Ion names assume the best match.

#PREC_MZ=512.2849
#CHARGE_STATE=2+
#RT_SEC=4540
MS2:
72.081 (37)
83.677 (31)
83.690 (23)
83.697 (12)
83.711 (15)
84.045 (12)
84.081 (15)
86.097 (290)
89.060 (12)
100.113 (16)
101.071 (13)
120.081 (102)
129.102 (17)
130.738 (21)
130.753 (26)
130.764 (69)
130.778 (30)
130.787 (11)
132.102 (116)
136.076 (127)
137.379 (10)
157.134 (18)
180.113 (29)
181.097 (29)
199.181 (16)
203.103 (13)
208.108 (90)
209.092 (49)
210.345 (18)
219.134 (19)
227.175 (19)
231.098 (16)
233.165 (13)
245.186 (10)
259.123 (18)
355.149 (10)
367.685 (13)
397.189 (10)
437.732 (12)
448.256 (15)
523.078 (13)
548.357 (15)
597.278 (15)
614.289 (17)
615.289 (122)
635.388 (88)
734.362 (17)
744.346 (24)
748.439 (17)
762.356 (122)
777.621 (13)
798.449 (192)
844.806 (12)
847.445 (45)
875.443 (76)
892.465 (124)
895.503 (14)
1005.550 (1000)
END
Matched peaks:
* 132.102 = y1
* 245.186 = y2
* 548.357 = y4
* 635.388 = y5
* 798.449 = y6
* 895.503 = y7
* 448.256 = y7^2+
* 892.465 = b7
* 227.175 = y2-H2O
* 208.108 = b2-H2O
* 209.092 = b2-NH3
* 615.289 = b5-NH3
* 762.356 = b6-NH3
* 875.443 = b7-NH3
* 437.732 = b7-H2O^2+
* 101.071 = a1
* 84.045 = imm Q-NH3
* 86.097 = imm L/I
* 120.081 = imm F
* 136.076 = imm Y
ID: QPYSRFLL, 99%
Mods: none; Chemical formula: C49H74N12O12; Calculated mass: 1022.5549 Da; Mass error: +0.3 ppm; Bond coverage: 6 of 7

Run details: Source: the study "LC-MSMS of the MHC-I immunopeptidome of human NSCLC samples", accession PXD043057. The material is from Homo sapiens. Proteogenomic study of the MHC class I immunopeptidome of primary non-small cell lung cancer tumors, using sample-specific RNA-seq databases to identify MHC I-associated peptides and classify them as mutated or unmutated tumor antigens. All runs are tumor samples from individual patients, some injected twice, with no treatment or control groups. Experimental condition: material: lung tumor tissue; clinical group: non-small cell lung carcinoma; extract: MHC class I immunoprecipitation (W6/32), eluted peptides. The peptides went into the measurement without being digested by a protease. Data were collected on orbitrap.